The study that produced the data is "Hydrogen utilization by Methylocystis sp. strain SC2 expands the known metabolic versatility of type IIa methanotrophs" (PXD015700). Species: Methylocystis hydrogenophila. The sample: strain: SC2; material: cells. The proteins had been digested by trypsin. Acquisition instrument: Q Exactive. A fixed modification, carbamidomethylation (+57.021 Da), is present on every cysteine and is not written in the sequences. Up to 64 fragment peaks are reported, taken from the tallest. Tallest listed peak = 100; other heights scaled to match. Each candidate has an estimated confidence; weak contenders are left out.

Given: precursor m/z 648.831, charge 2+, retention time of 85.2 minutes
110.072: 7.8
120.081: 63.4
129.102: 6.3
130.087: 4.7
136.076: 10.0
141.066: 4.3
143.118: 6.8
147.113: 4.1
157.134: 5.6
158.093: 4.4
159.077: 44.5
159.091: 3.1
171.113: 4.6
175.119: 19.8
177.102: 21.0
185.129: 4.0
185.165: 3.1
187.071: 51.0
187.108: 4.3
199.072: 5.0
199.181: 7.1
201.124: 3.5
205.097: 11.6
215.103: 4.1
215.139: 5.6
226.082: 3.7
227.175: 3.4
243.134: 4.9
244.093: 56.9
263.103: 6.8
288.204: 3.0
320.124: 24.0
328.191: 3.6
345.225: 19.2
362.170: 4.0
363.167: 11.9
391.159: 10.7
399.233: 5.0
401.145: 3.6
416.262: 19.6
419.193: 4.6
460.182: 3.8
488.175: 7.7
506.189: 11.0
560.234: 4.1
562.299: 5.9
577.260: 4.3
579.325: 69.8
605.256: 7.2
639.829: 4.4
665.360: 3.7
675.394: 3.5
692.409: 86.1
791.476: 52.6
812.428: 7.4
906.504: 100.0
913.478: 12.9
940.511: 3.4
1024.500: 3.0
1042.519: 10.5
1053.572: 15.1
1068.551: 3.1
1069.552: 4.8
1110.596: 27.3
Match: DAGFDVIYAGIR (99%)
Modifications: none
Molecular formula: C59H89N15O18
Share of listed intensity explained: 85%
Bonds covered: 10 of 11
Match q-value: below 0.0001
Order taken from the database: D1-A2
Labelled peaks: 120.081 imm. F, 136.076 imm. Y, 143.118 internal-GI-CO, 158.093 y1-NH3, 159.077 a2, 171.113 internal-GI, 175.119 y1, 177.102 internal-GF-CO, 187.071 b2, 187.108 internal-DV-CO, 205.097 internal-GF, 215.103 internal-DV, 226.082 b3-H2O, 244.093 b3, 263.103 internal-FD, 288.204 y2, 320.124 internal-GFD, 345.225 y3, 362.170 internal-FDV, 363.167 a4, 391.159 b4, 399.233 y4-NH3, 416.262 y4, 419.193 internal-GFDV, 488.175 b5-H2O, 506.189 b5, 562.299 y5-NH3, 577.260 a6, 579.325 y5, 605.256 b6, 639.829 prec-H2O²⁺, 692.409 y6, 791.476 y7, 906.504 y8, 1053.572 y9, 1110.596 y10